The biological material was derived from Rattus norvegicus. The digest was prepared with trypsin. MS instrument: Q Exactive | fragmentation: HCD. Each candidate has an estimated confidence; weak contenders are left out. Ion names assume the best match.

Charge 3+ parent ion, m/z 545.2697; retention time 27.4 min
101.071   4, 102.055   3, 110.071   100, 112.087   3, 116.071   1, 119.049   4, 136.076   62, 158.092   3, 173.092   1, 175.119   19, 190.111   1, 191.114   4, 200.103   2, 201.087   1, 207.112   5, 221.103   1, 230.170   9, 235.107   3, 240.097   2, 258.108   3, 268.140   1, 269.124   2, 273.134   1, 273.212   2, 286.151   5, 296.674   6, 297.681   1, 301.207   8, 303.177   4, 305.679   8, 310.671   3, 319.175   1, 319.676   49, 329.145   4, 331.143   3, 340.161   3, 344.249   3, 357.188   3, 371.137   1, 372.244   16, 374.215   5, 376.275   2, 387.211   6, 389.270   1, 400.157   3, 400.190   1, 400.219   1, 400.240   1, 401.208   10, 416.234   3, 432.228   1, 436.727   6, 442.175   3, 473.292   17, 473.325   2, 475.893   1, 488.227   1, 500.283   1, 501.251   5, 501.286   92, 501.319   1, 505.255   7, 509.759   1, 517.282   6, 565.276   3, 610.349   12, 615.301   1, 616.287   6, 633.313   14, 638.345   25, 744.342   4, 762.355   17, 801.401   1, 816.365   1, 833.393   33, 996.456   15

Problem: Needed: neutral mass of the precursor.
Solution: It is 1632.787 Da, since (m/z − 1.00728) × 3 gives that value.

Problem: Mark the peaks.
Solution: y1 175.119; y2 303.177; y3 374.215; y4 505.255; y5 633.313; y6 762.355; y7 833.393; y8 996.456; b1 301.207; b2 372.244; b3 501.286; b4 638.345; b4^2 319.676; b5 801.401; b5^2 401.208; b6^2 436.727; b7^2 501.251; b8^2 565.276; y1-NH3 158.092; y2-NH3 286.151; y3-NH3 357.188; y4-NH3 488.227; y5-NH3 616.287; y6-H2O 744.342; y7-NH3 816.365; b4-H2O^2 310.671; a1 273.212; a2 344.249; a3 473.292; a4 610.349; int(AE-CO) 173.092; int(AQ) 200.103; int(AE) 201.087; int(YA-CO) 207.112; int(YA) 235.107; int(EQ-H2O) 240.097; int(EQ) 258.108; int(AEQ) 329.145; int(QMA) 331.143; imm Q 101.071; imm E 102.055; imm H 110.071; imm R-NH3 112.087; imm Y 136.076; intact tag 230.170

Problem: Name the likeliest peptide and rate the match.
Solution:
- (+229.16)-AAEHYAEQMAQR [99%]

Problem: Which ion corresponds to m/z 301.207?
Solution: The signal at m/z 301.207 corresponds to b1, namely the first residue (A), charge 1+.